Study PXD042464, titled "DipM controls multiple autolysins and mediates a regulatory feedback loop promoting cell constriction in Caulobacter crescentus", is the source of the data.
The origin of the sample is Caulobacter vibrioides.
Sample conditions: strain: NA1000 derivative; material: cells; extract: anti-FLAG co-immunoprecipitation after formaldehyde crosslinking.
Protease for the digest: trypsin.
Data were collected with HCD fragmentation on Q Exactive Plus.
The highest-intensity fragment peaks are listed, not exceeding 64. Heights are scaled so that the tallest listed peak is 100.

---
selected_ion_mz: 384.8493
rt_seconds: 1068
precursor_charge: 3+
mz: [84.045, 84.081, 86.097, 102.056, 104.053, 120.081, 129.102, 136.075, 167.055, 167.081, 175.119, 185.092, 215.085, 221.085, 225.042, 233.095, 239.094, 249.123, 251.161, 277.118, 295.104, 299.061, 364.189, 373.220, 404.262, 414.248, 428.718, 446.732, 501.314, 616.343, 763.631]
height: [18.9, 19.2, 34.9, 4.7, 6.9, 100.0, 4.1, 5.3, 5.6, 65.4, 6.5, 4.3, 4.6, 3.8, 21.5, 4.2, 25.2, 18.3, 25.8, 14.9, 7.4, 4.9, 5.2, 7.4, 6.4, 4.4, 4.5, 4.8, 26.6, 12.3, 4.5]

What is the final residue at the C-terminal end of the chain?
K, lysine.

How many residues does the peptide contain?
The peptide has 9 residues.

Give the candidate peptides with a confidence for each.
EMFEDPTRK (secure)

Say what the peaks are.
- imm(E-H2O), 84.045
- imm(K-NH3), 84.081
- a1, 102.056
- imm(M), 104.053
- imm(F), 120.081
- y1-H2O, 129.102
- a2, 233.095
- internal FE-CO, 249.123
- y4 2+, 251.161
- internal FE, 277.118
- y6-H2O 2+, 364.189
- y3, 404.262
- y7 2+, 446.732
- y4, 501.314
- y5, 616.343

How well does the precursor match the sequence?
Theory gives m/z 384.8500; the error is then -1.8 ppm.

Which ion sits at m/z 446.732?
For m/z 446.732, the assignment is y7 2+: the last 7 residues (FEDPTRK), charge 2+.